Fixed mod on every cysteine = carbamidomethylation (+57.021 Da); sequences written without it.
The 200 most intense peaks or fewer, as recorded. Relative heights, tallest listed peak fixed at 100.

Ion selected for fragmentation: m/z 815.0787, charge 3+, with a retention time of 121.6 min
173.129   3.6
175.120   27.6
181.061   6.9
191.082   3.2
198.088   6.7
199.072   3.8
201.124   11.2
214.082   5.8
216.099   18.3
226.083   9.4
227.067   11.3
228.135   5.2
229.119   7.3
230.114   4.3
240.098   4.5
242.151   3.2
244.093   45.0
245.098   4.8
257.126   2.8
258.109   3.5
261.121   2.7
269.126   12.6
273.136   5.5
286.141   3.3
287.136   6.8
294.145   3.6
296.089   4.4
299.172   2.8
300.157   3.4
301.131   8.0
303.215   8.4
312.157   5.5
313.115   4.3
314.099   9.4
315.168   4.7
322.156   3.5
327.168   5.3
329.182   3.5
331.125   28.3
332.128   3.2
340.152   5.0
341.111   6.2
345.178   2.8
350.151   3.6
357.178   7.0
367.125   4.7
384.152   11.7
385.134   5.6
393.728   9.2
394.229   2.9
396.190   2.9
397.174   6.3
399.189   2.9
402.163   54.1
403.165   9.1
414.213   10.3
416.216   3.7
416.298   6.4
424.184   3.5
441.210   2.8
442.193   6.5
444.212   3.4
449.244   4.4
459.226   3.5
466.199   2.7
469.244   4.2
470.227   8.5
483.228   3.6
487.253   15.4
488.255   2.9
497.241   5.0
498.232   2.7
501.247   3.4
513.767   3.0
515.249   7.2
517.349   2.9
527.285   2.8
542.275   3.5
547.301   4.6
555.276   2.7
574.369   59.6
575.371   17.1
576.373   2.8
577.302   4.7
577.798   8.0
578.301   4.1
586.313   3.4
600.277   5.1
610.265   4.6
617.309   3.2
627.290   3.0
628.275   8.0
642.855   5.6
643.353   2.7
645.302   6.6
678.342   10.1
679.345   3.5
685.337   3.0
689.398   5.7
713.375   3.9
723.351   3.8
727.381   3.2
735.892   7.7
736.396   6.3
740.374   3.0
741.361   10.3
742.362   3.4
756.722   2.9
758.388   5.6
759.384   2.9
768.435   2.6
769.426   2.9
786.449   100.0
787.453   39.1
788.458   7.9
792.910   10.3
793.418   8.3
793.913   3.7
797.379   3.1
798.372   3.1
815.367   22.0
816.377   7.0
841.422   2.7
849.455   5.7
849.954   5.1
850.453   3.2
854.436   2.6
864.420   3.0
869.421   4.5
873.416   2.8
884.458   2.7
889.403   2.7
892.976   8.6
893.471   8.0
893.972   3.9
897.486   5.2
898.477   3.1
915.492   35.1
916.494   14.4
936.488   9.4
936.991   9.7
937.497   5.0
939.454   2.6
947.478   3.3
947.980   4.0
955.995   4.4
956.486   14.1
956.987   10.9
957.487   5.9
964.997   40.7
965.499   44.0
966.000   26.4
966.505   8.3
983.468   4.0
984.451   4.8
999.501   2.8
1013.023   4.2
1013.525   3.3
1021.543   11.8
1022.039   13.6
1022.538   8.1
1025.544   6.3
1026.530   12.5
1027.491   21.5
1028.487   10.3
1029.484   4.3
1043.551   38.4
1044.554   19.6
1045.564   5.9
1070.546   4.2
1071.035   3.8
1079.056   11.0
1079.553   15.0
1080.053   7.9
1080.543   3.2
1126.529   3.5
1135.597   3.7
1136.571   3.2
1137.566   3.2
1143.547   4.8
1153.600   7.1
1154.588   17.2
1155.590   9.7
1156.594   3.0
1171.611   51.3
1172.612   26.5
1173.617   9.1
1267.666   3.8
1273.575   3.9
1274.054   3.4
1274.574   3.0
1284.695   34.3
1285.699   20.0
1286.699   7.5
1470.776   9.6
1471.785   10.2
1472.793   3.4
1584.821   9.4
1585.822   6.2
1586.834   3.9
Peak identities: 175.120: y1 | 303.215: y2 | 416.298: y3 | 517.349: y4 | 574.369: y5 | 689.398: y6 | 786.449: y7 | 393.728: y7++ | 915.492: y8 | 1043.551: y9 | 1171.611: y10 | 586.313: y10++ | 1284.695: y11 | 642.855: y11++ | 1470.776: y12 | 735.892: y12++ | 1584.821: y13 | 792.910: y13++ | 849.455: y14++ | 892.976: y15++ | 936.488: y16++ | 964.997: y17++ | 1021.543: y18++ | 1079.056: y19++ | 287.136: b3 | 402.163: b4 | 515.249: b5 | 768.435: y7-H2O | 769.426: y7-NH3 | 897.486: y8-H2O | 449.244: y8-H2O++ | 1025.544: y9-H2O | 1026.530: y9-NH3 | 513.767: y9-NH3++ | 1153.600: y10-H2O | 1154.588: y10-NH3 | 577.302: y10-H2O++ | 577.798: y10-NH3++ | 1267.666: y11-NH3 | 727.381: y12-NH3++ | 884.458: y15-NH3++ | 955.995: y17-H2O++ | 956.486: y17-NH3++ | 1013.023: y18-NH3++ | 1070.546: y19-NH3++ | 269.126: b3-H2O | 384.152: b4-H2O | 385.134: b4-NH3 | 497.241: b5-H2O | 487.253: a5 | 173.129: SL-CO internal | 198.088: SQ-H2O internal | 201.124: SL internal | 216.099: SQ internal | 228.135: LN internal | 229.119: DI internal | 230.114: QE-CO internal | 240.098: QE-H2O internal | 242.151: LQ internal | 244.093: QD internal | 257.126: QQ internal | 258.109: QE internal | 273.136: NW-CO internal | 286.141: DIG internal | 301.131: NW internal | 313.115: SQD-H2O internal | 315.168: SLN internal | 331.125: SQD internal | 345.178: IGSS internal | 357.178: QDI internal | 414.213: LNW internal | 444.212: SQDI internal | 501.247: SLNW internal | 542.275: NWLQ internal | 245.098: QD internal isotope | 332.128: SQD internal isotope | 394.229: y7++ isotope | 403.165: b4 isotope | 488.255: a5 isotope | 575.371: y5 isotope | 576.373: y5 2nd isotope | 578.301: y10-NH3++ isotope | 643.353: y11++ isotope | 736.396: y12++ isotope | 787.453: y7 isotope | 788.458: y7 2nd isotope | 793.418: y13++ isotope | 793.913: y13++ 2nd isotope | 849.954: y14++ isotope | 850.453: y14++ 2nd isotope | 893.471: y15++ isotope | 893.972: y15++ 2nd isotope | 916.494: y8 isotope | 936.991: y16++ isotope | 937.497: y16++ 2nd isotope | 956.987: y17-NH3++ isotope | 957.487: y17-NH3++ 2nd isotope | 965.499: y17++ isotope | 966.000: y17++ 2nd isotope | 966.505: y17++ 3rd isotope | 1013.525: y18-NH3++ isotope | 1022.039: y18++ isotope | 1022.538: y18++ 2nd isotope | 1044.554: y9 isotope | 1045.564: y9 2nd isotope | 1079.553: y19++ isotope | 1080.053: y19++ 2nd isotope | 1155.590: y10-NH3 isotope | 1156.594: y10-NH3 2nd isotope | 1172.612: y10 isotope | 1173.617: y10 2nd isotope | 1285.699: y11 isotope | 1286.699: y11 2nd isotope | 1471.785: y12 isotope | 1472.793: y12 2nd isotope | 1585.822: y13 isotope | 1586.834: y13 2nd isotope
Call: ASQDIGSSLNWLQQEPDGTIKR - firm
Chemical formula: C104H167N31O37
Mass error: +0.1 ppm
Cleavages seen: 19 of 21
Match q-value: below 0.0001

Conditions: Proteolysis was carried out with trypsin. Fragmentation by HCD; spectra measured on Q Exactive HF.